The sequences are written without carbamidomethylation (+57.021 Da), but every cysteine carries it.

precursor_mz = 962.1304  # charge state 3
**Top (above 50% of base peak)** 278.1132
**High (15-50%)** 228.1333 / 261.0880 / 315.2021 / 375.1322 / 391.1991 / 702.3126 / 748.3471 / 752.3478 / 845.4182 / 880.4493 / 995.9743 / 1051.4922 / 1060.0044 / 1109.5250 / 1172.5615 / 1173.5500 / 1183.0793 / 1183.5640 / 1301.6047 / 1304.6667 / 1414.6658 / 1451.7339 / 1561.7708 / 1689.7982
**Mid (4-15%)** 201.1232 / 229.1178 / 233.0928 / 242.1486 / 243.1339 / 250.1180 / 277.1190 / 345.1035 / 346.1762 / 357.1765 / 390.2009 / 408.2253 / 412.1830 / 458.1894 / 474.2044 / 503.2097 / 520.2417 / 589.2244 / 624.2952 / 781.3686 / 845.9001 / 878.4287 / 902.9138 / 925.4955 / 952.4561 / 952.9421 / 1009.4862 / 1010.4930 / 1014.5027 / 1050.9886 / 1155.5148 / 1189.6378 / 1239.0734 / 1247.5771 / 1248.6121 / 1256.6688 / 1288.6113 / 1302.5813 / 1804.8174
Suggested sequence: YNIEFVQSVDGAFLEYEKQSENFK (secure)
Modified residues: none
Theoretical neutral mass: 2883.3603 Da
Cleavages seen: 18 of 23
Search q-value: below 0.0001
Taxon: Bacillus atrophaeus
Precursor neutral mass: 2883.369 Da
Stretches of unproven order: Y1-N2, G11-A12, S20-E21, N22-K24
Annotation:
ion	m/z
b2	278.1132
y18-NH3 2+	1051.4922
y17 2+	995.9743
y12	1561.7708
y9	1172.5615
y10	1301.6047
b2-NH3	261.0880
y18 2+	1060.0044
b3	391.1991
y7	880.4493
y14 2+	845.4182
internal-NI	228.1333
y20 2+	1183.0793
y14	1689.7982
y11	1414.6658
y6	752.3478
y19 2+	1109.5250
y21 2+	1247.5771
y15	1804.8174
y5	624.2952
internal-IE	243.1339
y15 2+	902.9138
y16 2+	952.4561
b4	520.2417
internal-NIE	357.1765
y8 iso1	1010.4930
y9-NH3	1155.5148
y18-H2O 2+	1050.9886
y8	1009.4862
y12 2+	781.3686
b4-NH3	503.2097
y3	408.2253
a2	250.1180
internal-IEF	390.2009
internal-EF	277.1190
b21 2+	1239.0734

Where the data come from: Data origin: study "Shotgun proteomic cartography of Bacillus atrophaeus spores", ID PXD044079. Sample origin: Bacillus atrophaeus ATCC 9372. Conditions of this sample: strain: ATCC 9372; material: spores; extract: SDS-PAGE single band, trypsin digest. Digestion of the proteins employed trypsin. Note that the instrument was Q Exactive HF.